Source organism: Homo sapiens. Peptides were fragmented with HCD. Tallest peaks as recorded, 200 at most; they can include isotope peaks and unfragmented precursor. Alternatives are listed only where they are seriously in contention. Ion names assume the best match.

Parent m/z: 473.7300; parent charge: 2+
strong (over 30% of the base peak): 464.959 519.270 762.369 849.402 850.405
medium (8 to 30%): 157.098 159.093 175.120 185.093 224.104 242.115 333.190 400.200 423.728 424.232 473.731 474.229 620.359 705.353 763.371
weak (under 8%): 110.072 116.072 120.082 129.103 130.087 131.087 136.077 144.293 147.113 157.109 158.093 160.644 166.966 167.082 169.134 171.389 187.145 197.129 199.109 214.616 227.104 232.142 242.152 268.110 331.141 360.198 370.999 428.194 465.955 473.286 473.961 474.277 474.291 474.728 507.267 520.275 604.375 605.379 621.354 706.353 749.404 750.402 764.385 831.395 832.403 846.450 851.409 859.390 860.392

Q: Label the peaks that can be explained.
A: 175.120 [y1], 232.142 [y2], 333.190 [y3], 519.270 [y4], 705.353 [y5], 762.369 [y6], 849.402 [y7], 185.093 [b2], 242.115 [b3], 428.194 [b4], 157.109 [y1-H2O], 158.093 [y1-NH3], 831.395 [y7-H2O], 167.082 [b2-H2O], 224.104 [b3-H2O], 157.098 [a2], 400.200 [a4], 473.731 [parent++], 331.141 [int(SGW)], 159.093 [immonium W], 474.229 [parent++ 13C], 474.728 [parent++ 13C2], 520.275 [y4 13C], 706.353 [y5 13C], 763.371 [y6 13C], 832.403 [y7-H2O 13C], 850.405 [y7 13C], 851.409 [y7 13C2]

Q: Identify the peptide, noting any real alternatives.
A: PSGWWTGR (almost certain)

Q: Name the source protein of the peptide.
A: Unconventional myosin-Ie (MYO1E, Q12965), residues 1085 to 1092.

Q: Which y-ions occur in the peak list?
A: y1, y2, y3, y4, y5, y6 and y7.